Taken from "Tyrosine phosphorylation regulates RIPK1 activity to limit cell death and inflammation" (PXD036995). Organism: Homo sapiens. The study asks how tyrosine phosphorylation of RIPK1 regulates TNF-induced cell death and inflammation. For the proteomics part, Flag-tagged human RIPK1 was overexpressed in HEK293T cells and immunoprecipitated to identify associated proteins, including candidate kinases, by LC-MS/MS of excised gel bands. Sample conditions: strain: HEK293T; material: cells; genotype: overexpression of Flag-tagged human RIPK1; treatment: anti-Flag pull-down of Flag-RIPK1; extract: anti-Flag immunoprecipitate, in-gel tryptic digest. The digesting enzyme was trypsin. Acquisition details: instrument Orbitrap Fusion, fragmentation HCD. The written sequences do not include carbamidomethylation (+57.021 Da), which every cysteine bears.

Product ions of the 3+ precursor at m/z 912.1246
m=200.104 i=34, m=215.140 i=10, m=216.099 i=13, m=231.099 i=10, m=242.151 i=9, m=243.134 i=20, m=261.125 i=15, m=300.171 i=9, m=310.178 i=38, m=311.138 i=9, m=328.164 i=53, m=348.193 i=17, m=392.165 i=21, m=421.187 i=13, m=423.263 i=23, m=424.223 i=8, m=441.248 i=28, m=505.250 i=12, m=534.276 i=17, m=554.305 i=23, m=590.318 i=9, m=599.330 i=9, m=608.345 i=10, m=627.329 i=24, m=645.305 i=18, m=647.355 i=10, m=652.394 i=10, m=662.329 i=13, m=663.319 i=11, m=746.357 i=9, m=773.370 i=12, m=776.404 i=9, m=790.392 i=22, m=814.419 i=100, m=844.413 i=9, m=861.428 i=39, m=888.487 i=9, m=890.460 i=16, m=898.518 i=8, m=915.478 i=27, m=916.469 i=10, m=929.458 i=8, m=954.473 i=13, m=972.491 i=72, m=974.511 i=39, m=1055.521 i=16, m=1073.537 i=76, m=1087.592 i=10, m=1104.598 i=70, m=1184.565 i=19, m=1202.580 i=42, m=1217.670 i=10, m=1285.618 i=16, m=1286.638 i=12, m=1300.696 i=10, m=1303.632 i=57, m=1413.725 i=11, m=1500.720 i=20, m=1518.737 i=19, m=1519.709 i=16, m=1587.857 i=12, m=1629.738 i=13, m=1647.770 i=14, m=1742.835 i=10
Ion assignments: 814.419 [y6]; 1073.537 [y9]; 972.491 [y8]; 1303.632 [y11]; 328.164 [b3]; 1202.580 [y10]; 861.428 [b7]; 974.511 [b8]; 310.178 [y2]; 200.104 [b2]; 441.248 [b4]; 915.478 [y7]; 627.329 [b5]; 554.305 [y4]; 423.263 [y3]; 790.392 [b6]; 392.165 [internal PYM]; 243.134 [internal IE]; 1500.720 [y13-18]; 1518.737 [y13]; 1184.565 [y10-18]; 348.193 [internal YAI]; 534.276 [internal LWYA]; 1285.618 [y11-18]; 1055.521 [y9-18]; 261.125 [internal PY]; 1647.770 [y14]; 954.473 [y8-18]; 1629.738 [y14-18]; 421.187 [internal WYA]; 216.099 [internal SQ]; 505.250 [internal PYML]; 1286.638 [b11-17]; 773.370 [b6-17]; 1413.725 [b12-18]; 1087.592 [b9]; 1742.835 [y15-18]; 215.140 [internal IE-28]; 231.099 [internal TE]; 300.171 [a3]; 599.330 [a5]; 311.138 [b3-17]; 844.413 [b7-17]; 242.151 [internal QL]; 424.223 [b4-17]
Proposed peptides:
1. AQQLWYAIIESQTETGTPYMLYK (firm)
Matched intensity: 80% | Protein match: Ribonucleoside-diphosphate reductase large subunit (RRM1, P23921) | Position in protein: 386-408 | Residues whose order the peaks leave open: A1-Q2, S11-Q12, P18-Y19, Y22-K23